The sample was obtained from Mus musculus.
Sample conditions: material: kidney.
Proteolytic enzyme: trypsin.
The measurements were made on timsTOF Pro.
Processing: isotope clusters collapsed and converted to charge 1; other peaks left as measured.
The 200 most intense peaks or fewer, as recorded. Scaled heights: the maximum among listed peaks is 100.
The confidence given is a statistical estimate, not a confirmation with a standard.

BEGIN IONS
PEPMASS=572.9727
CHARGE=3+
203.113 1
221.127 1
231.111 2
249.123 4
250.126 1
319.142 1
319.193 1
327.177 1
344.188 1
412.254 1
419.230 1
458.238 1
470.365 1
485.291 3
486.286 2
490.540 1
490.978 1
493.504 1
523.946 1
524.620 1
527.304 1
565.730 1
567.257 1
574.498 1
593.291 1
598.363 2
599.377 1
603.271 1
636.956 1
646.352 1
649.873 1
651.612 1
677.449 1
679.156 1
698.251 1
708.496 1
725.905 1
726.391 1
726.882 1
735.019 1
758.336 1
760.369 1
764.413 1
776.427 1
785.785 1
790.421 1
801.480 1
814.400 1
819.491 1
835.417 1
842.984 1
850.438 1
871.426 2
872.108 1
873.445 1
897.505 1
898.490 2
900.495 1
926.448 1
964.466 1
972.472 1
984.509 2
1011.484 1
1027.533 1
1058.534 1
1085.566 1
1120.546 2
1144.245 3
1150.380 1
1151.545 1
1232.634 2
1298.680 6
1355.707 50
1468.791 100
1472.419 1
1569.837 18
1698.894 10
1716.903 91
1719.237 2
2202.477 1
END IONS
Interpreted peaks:
| m/z | ion |
|---|---|
| 598.363 | y5 |
| 898.490 | y7 |
| 1027.533 | y8 |
| 1298.680 | y10 |
| 1355.707 | y11 |
| 1468.791 | y12 |
| 1569.837 | y13 |
| 249.123 | b2 |
| 419.230 | b4 |
| 1232.634 | b10 |
| 726.391 | y12-17(2+) |
| 231.111 | b2-18 |
| 458.238 | b5-18 |
| 221.127 | a2 |
| 1716.903 | precursor |
| 250.126 | b2 13C |
ID: FTIGGK(hib)EYHLPVNR (confidence 0.90)
Mods: hydroxyisobutyrylation on K6
Error: -1.9 ppm
Backbone bonds with an ion: 8 of 13
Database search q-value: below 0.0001
Organism: Mus musculus